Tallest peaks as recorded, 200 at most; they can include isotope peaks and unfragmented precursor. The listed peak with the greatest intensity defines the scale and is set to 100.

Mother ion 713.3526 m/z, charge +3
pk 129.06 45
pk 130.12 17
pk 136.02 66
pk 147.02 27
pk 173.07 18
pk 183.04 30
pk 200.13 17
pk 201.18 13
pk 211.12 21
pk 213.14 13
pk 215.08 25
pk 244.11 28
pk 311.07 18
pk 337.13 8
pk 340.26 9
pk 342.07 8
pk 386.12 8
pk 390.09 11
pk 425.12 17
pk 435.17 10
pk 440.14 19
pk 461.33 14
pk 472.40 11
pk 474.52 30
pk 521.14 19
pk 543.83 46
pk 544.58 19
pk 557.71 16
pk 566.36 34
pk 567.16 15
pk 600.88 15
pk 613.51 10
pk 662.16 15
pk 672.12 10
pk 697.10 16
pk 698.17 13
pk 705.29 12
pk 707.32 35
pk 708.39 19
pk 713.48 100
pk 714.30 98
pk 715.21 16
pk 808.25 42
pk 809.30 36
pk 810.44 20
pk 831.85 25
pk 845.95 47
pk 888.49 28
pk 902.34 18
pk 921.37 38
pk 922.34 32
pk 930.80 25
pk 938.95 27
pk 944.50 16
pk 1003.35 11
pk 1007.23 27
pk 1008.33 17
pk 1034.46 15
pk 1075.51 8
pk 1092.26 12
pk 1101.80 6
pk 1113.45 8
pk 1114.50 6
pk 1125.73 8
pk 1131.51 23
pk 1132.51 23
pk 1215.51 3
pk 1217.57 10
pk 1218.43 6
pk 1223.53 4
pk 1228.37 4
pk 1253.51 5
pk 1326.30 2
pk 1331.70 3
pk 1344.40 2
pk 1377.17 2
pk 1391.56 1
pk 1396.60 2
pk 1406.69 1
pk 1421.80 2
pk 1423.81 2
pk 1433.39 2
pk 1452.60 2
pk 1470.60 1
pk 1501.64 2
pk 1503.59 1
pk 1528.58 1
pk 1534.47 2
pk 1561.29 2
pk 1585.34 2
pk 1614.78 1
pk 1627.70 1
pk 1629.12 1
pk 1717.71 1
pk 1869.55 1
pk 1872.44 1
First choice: EAQEKEYEPLLTWMKDK
Est. probability: 0.99
Alternative assignments: none
Calculated monoisotopic mass: 2137.0402 Da | Intensity explained: 36% | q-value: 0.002 | Measured neutral mass: 2137.036 Da | Order not shown by the fragments: E1-E6, Y7-E8, T12-W13
Peak assignments: 147.02 (y(1)), 390.09 (y(3)), 521.14 (y(4)), 808.25 (y(6)), 921.37 (y(7)), 461.33 (y(7)++), 1034.46 (y(8)), 1131.51 (y(9)), 566.36 (y(9)++), 1423.81 (y(11)), 1007.23 (b(8)), 1217.57 (b(10)), 938.95 (b(15)++), 129.06 (y(1)-H2O), 183.04 (b(2)-H2O), 311.07 (b(3)-H2O), 543.83 (b(9)-H2O++), 173.07 (a(2)), 440.14 (b(4)-H2O or b(7)++), 557.71 (y(9)-NH3++ or y(9)-H2O++), 136.02 (Y immonium), 1008.33 (b(8) iso1), 1218.43 (b(10) iso1)

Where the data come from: Sample from Xenopus laevis. Conditions of this sample: material: egg extract; extract: biotinylated H3.3 N-terminal tail peptide pull-down, streptavidin beads. Digestion: trypsin. Tandem mass spectra were obtained on Orbitrap Fusion by means of HCD fragmentation. Fragments were measured at unit resolution, so match them within 0.5 m/z.